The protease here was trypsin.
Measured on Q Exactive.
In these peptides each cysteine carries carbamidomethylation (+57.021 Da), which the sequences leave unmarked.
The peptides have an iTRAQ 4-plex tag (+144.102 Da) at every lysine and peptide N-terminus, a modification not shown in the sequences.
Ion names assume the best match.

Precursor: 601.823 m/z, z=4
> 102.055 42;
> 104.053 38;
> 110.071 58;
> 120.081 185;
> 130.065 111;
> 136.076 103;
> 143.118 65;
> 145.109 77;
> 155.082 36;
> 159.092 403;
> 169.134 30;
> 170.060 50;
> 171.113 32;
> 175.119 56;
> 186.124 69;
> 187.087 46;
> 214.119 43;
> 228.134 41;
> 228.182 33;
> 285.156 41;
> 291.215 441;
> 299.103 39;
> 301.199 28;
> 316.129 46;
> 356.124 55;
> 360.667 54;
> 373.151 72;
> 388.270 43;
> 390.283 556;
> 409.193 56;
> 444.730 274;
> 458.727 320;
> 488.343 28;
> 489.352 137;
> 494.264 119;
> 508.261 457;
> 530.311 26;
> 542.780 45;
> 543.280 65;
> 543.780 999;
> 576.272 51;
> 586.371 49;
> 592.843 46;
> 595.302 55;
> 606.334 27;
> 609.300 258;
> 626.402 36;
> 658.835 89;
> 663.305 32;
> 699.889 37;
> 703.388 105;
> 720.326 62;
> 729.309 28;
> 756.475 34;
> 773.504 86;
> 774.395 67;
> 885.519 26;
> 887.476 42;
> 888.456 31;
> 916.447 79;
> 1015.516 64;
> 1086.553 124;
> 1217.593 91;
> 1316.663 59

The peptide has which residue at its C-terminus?
Lysine (K).

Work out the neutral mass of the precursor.
2403.263 Da, where the mass equals 4 times (m/z − 1.00728).

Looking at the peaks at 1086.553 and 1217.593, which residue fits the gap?
A residue mass of 131.040, that of methionine (M), matches the observed gap of 131.040.

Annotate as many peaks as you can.
291.215 is y1, 390.283 is y2, 489.352 is y3, 773.504 is y6, 576.272 is b3, 663.305 is b4, 720.326 is b5, 360.667 is b5^2, 409.193 is b6^2, 916.447 is b7, 458.727 is b7^2, 1015.516 is b8, 508.261 is b8^2, 1086.553 is b9, 543.780 is b9^2, 1217.593 is b10, 609.300 is b10^2, 1316.663 is b11, 658.835 is b11^2, 586.371 is y4-NH3, 756.475 is y6-NH3, 885.519 is y7-NH3, 888.456 is a7, 143.118 is internal VA-CO, 155.082 is internal GP, 171.113 is internal VA, 186.124 is internal NV-CO, 214.119 is internal NV, 228.134 is internal LN, 285.156 is internal GLN, 316.129 is internal WE, 373.151 is internal WEG, 102.055 is imm E, 104.053 is imm M, 110.071 is imm H, 136.076 is imm Y, 159.092 is imm W, 145.109 is tag ion

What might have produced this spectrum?
YMHSGPVVAMVWEGLNVVK
Confidence: 99%

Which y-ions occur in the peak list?
y1, y2, y3 and y6.